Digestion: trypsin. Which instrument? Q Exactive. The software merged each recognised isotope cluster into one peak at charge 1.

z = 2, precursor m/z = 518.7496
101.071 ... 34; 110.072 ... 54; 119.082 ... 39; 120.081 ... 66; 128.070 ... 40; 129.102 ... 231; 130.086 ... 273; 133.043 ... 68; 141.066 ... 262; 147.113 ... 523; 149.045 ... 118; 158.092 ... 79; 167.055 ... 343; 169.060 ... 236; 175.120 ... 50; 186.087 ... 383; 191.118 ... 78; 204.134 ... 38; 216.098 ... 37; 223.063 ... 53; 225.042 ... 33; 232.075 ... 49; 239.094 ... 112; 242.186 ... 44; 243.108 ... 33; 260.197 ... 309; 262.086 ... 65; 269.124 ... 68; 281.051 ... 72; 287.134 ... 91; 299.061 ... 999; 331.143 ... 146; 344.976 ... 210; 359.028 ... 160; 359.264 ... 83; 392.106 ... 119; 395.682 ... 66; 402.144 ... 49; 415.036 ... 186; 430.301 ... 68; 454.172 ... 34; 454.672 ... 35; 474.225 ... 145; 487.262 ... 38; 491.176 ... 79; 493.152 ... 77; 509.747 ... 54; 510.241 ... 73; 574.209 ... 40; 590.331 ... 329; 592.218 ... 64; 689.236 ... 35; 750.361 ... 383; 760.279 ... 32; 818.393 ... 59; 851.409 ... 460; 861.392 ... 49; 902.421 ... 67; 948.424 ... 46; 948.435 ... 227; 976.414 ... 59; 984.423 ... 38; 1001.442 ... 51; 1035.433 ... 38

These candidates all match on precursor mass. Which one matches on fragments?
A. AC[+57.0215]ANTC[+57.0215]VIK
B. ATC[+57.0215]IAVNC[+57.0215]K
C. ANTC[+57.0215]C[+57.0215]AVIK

Which one? C, ANTC[+57.0215]C[+57.0215]AVIK. Per candidate, the matched b and y ions number 4 for A, 1 for B and 9 for C.

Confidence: confident, 99%
Matched peaks: y(1) 147.11, y(7) 851.41, b(2) 186.09, y(6) 750.36, y(5) 590.33, y(2) 260.20, y(1)-NH3 130.09, b(2)-NH3 169.06, y(1)-H2O 129.10, int C[+57.0215]AV 331.14, y(8)-H2O++ 474.23, int C[+57.0215]C[+57.0215]A 392.11, b(3) 287.13, y(3) 359.26, int C[+57.0215]C[+57.0215]AV 491.18, a(2) 158.09, int TC[+57.0215]C[+57.0215]A 493.15, y(4) 430.30, b(3)-H2O 269.12, Imm-C(cam) 133.04, int TC[+57.0215] 262.09, prec-H2O++ 509.75, int C[+57.0215]A 232.08, y(8)-NH3 948.42, y(2)-H2O 242.19, int NT 216.10, b(7)-NH3 760.28